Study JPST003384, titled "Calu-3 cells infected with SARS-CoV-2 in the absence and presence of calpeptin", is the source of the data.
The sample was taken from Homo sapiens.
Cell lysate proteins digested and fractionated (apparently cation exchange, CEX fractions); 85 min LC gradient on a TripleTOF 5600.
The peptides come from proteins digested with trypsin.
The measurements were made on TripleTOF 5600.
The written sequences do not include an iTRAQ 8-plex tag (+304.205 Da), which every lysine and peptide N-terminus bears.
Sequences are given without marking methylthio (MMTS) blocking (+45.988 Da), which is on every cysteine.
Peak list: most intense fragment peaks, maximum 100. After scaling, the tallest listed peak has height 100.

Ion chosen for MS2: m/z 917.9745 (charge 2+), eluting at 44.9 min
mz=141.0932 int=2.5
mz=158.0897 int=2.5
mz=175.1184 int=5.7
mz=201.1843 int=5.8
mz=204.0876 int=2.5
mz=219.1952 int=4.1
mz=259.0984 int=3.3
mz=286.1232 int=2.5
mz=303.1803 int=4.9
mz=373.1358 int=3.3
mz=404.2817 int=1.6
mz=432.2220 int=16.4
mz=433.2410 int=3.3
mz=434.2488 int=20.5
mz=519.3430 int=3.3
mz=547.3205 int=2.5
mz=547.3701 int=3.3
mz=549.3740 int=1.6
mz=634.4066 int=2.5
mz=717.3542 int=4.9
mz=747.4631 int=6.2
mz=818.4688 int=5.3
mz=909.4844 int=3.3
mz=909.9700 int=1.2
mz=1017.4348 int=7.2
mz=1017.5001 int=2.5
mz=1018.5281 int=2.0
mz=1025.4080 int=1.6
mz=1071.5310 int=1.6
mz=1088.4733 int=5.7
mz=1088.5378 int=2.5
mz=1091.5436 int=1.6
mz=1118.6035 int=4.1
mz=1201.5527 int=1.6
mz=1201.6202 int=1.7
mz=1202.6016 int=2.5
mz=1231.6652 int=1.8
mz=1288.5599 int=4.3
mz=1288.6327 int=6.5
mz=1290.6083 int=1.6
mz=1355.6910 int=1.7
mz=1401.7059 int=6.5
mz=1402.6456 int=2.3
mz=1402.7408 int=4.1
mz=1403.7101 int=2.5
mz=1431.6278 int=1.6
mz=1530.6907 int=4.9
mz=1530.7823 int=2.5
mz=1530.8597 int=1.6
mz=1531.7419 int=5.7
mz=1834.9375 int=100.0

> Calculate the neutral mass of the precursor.
1833.934 Da, obtained as 2 × (m/z − 1.00728).

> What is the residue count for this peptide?
The peptide is 15 residues long.

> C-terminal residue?
Arginine, symbol R.

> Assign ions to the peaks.
y1 (175.1184), y3 (303.1803), y4 (432.2220), y7 (717.3542), y13 (1288.6327), y14 (1401.7059), b1 (434.2488), b4 (747.4631), b8 (1118.6035), b9 (1231.6652), b11 (1403.7101), y1-NH3 (158.0897), a2 (519.3430), internal-DEGA (373.1358)

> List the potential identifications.
ELSLAGNELGDEGAR
ID confidence: 0.99

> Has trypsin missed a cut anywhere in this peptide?
None.

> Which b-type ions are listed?
b1, b4, b8, b9 and b11.